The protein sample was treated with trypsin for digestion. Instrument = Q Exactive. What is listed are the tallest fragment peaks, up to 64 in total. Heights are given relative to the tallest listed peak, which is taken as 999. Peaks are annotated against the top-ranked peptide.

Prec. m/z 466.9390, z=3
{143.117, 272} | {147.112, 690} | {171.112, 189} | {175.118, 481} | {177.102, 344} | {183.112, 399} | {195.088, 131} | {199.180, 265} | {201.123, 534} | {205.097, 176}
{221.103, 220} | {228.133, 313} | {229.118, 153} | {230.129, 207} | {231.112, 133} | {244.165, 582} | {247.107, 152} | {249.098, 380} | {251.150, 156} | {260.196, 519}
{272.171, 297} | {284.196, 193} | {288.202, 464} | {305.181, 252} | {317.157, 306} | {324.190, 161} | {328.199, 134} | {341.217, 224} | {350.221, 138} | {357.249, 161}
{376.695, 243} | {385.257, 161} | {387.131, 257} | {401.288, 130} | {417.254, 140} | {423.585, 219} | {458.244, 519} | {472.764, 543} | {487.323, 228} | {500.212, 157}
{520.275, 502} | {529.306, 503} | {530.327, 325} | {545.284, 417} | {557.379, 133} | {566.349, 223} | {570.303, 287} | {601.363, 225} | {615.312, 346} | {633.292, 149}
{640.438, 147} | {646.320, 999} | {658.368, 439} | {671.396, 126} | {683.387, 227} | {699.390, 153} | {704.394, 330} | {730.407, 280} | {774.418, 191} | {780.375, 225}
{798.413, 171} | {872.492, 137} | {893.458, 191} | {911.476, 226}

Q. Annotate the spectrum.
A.
* 147.112 = y(1)
* 260.196 = y(2)
* 646.320 = y(5)
* 774.418 = y(6)
* 472.764 = y(8)^2
* 529.306 = y(9)^2
* 229.118 = b(2)
* 570.303 = b(10)^2
* 324.190 = b(3)-H2O
* 201.123 = a(2)
* 284.196 = int LLG
* 387.131 = int PC[Carbamidomethyl]E
* 500.212 = int PC[Carbamidomethyl]EI

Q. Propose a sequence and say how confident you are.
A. EVLLGLKPC[Carbamidomethyl]EIK, secure, 99%